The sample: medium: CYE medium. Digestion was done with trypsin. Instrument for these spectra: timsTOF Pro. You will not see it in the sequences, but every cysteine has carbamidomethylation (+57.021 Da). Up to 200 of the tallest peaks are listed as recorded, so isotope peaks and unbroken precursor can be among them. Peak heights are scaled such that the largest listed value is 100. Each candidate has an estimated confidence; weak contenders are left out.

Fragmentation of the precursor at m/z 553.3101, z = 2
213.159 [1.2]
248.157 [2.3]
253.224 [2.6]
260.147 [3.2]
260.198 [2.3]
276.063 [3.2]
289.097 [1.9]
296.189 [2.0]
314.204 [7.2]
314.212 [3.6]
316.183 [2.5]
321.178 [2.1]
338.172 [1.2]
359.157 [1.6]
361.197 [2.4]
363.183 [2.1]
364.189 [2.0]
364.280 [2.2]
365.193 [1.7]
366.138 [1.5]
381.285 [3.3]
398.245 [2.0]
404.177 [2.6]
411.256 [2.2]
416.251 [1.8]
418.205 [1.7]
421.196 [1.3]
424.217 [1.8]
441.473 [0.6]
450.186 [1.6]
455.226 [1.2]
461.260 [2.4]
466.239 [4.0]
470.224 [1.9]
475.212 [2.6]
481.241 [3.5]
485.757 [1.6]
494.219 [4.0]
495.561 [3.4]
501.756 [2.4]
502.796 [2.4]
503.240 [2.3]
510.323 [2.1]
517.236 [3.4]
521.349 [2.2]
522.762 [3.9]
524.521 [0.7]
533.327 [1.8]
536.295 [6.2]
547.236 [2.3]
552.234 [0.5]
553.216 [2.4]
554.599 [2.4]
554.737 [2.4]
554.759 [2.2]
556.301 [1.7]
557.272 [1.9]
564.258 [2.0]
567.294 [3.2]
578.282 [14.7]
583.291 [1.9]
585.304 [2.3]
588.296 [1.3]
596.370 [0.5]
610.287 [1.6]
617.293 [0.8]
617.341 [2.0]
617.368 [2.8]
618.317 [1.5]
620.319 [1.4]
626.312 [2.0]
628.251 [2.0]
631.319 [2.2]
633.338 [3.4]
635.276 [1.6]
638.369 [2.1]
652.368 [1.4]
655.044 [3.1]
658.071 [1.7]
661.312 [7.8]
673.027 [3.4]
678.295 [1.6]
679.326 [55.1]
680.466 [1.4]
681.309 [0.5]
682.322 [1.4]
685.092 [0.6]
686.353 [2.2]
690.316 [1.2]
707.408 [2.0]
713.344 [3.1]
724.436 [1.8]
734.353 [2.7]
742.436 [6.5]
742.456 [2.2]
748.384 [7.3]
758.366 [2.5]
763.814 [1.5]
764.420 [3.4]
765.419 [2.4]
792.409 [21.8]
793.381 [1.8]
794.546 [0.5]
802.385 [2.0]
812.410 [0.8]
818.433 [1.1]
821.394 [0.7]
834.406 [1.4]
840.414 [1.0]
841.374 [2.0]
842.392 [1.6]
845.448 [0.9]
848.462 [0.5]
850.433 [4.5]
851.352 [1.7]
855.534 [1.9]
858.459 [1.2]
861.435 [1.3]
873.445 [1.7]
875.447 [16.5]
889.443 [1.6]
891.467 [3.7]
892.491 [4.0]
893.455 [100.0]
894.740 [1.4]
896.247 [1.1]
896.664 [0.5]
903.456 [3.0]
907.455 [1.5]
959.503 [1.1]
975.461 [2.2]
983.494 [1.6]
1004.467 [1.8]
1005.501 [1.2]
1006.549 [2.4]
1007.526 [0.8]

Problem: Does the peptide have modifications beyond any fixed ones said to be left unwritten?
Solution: No, none to report.

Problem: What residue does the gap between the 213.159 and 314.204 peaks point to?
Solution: The interval measures 101.045 and matches threonine (T), residue mass 101.048.

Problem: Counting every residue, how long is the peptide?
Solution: It contains 11 residues.

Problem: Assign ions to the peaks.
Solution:
* 363.183 = y3
* 578.282 = y6
* 679.326 = y7
* 792.409 = y8
* 893.455 = y9
* 1006.549 = y10
* 213.159 = b2
* 314.204 = b3
* 959.503 = b10
* 503.240 = y5-H2O
* 661.312 = y7-H2O
* 875.447 = y9-H2O
* 510.323 = b5-H2O

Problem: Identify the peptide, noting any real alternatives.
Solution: VITLTGGTSEK, 99%

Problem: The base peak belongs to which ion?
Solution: m/z 893.455 represents y9, namely the last 9 residues (TLTGGTSEK), charge 1+.

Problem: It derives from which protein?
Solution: Beta-N-acetylhexosaminidase (BKM63_21930, A0A1J7BM64), residues 267 to 277 (other genes whose proteins hold it: 1).